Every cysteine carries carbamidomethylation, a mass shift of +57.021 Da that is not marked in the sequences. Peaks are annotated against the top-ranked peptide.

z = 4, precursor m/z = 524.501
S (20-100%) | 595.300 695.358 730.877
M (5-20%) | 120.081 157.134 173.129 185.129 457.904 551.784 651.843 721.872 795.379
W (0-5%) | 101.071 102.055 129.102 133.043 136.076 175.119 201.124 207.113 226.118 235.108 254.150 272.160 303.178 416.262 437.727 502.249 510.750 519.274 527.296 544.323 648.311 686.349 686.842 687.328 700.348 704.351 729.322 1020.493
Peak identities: y1 +R at 175.119; y2 +Q at 303.178; y3 +I at 416.262; y4 +Q at 544.323; y5 +C at 704.351; b2 +FS at 235.108; b6 at 795.379; b8 +PQ at 1020.493; b8^2 at 510.750; y4-17 at 527.296; y5-17 at 687.328; a2 at 207.113; imm(Q) at 101.071; imm(E) at 102.055; imm(F) at 120.081; imm(C(cam)) at 133.043
Peptide call: FSFREQPQQNECQIQR
Posterior probability: 0.90
Other candidates: none
PTMs: only the fixed ones; Elemental formula: C88H135N29O29S; Calculated mass: 2093.9701 Da; Matched intensity: 16%; Neutral mass: 2093.975 Da; Termini: one end was not made by the enzyme; Order not fixed by the main ion series: F1-S2, F3-Q6, P7-Q8, Q9-E11

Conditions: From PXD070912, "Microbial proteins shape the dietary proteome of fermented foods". Sample conditions: material: tempeh; extract: SDS lysate, S-Trap tryptic peptides. Protein digestion was performed with trypsin. Fragmentation: HCD; instrument: Orbitrap Exploris 480.